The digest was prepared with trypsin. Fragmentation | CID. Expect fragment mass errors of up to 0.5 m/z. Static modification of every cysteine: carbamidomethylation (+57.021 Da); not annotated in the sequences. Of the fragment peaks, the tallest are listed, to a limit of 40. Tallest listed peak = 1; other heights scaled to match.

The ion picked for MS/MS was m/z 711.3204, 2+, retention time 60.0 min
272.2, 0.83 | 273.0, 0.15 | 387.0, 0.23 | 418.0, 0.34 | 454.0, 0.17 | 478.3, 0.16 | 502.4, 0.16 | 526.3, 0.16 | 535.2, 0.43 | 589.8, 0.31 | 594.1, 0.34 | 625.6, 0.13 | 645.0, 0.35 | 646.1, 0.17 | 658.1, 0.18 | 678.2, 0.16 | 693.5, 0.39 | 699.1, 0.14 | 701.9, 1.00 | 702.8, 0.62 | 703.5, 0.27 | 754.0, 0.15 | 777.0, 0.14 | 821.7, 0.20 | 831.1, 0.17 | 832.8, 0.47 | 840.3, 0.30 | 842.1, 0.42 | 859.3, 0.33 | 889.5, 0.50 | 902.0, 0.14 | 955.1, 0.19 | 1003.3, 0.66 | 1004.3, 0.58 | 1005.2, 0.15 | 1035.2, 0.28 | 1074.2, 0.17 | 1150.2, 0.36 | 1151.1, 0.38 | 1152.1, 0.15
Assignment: SFLDQWEEDPR (very strong, 99%)
Error: +0.2 ppm | Order taken from the database: S1-F2, D4-Q5, P10-R11
Peak labels: precursor-18^2 = 701.9; y2 = 272.2; b9 = 1150.2; y5 = 645.0; y9^2 = 594.1; b8 = 1035.2; y3 = 387.0; y8 = 1074.2; y6 = 831.1; y5 iso1 = 646.1; b6 = 777.0